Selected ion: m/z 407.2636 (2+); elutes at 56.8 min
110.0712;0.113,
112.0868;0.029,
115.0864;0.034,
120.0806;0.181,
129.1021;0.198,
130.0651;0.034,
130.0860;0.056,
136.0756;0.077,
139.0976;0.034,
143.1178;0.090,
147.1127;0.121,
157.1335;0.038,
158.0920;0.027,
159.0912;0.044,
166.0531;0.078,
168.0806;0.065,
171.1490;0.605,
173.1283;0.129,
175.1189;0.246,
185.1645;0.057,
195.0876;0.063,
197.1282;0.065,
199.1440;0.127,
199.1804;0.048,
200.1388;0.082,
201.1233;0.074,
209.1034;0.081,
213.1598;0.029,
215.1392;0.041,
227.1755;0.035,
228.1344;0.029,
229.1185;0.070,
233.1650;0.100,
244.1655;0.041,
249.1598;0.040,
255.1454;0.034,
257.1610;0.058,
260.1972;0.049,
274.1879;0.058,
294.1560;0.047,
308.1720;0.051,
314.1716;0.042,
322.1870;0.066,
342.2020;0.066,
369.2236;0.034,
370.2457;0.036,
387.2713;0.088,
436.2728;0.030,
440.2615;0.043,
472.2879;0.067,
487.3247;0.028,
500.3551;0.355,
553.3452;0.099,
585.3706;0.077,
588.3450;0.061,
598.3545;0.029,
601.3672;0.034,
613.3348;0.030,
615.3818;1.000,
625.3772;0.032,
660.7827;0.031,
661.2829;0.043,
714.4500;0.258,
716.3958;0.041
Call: VVDLLVR
Match confidence: 99%
Mods: none; Chemical formula: C37H68N10O10; Monoisotopic mass: 812.5120 Da; Matched intensity: 55%; Bond coverage: 6 of 6; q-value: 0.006; Neutral mass: 812.513 Da
Labelled peaks: 175.1189 y1; 274.1879 y2; 387.2713 y3; 500.3551 y4; 615.3818 y5; 714.4500 y6; 199.1440 b2; 314.1716 b3; 158.0920 y1-NH3; 257.1610 y2-NH3; 370.2457 y3-NH3; 598.3545 y5-NH3; 171.1490 a2; 185.1645 internal-LV-CO; 199.1804 internal-LL-CO; 201.1233 internal-DL-CO; 213.1598 internal-LV; 227.1755 internal-LL; 229.1185 internal-DL; 342.2020 internal-DLL; 112.0868 imm R-NH3

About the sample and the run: Protein cleavage by trypsin. Acquisition details: instrument Orbitrap Exploris 480, fragmentation HCD.